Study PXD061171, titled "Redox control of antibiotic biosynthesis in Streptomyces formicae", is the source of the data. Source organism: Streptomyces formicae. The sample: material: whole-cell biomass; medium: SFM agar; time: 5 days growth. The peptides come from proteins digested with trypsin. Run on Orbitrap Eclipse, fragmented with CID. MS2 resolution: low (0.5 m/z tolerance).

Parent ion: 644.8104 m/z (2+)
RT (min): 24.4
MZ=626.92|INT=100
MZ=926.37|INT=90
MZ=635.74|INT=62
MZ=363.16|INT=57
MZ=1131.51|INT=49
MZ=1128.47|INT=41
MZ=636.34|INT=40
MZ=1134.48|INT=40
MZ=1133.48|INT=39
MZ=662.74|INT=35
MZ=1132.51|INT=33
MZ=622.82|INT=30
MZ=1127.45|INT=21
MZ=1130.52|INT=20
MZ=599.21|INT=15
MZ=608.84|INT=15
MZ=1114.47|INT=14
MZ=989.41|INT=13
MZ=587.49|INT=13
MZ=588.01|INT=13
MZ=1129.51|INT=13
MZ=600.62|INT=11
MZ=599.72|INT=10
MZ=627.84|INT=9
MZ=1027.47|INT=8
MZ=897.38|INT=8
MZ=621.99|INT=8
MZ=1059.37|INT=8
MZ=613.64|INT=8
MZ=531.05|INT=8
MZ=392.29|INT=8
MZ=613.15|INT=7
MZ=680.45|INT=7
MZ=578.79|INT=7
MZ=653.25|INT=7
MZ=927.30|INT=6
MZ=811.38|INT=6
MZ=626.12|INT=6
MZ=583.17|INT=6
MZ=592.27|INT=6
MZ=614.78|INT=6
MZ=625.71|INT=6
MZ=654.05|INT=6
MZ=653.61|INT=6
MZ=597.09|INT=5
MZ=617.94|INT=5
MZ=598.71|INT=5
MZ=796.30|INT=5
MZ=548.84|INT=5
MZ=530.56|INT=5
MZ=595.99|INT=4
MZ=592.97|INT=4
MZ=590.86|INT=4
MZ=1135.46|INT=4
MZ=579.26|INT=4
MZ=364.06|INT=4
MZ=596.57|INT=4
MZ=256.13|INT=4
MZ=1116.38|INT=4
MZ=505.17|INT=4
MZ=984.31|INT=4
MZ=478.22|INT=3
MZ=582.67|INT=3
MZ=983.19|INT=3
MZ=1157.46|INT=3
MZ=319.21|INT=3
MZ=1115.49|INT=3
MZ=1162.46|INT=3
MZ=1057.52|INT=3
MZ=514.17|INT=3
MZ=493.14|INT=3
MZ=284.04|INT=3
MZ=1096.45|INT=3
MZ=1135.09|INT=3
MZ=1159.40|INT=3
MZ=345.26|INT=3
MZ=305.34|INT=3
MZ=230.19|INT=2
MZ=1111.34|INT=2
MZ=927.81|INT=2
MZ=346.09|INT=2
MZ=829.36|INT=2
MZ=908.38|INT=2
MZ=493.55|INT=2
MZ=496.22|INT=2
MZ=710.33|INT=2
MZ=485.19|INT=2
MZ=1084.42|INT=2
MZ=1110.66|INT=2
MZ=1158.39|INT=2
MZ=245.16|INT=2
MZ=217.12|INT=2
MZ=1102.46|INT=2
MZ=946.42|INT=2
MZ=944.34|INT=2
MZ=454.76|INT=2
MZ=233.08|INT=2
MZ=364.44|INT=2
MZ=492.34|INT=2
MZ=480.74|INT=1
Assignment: [TMTpro]-STC[Carbamidomethyl]GTDTSR (confidence 0.99)
Molecular formula: C43[13C]7H86N14[15N]2O21S
Calculated mass: 1287.6050 Da
Intensity explained: 27%
Species: Streptomyces formicae
Order not shown by the fragments: none
Peaks accounted for: 345.26: y3-H2O | 363.16: y3 | 364.06: y3 M+1 | 392.29: b1 | 478.22: y4 | 579.26: y5 | 635.74: precursor-H2O^2 | 653.25: b3 | 710.33: b4 | 796.30: y7 | 811.38: b5 | 897.38: y8 | 908.38: b6-H2O | 926.37: b6 | 927.30: b6 M+1 | 1027.47: b7 | 1096.45: b8-H2O | 1114.47: b8 | 1115.49: b8 M+1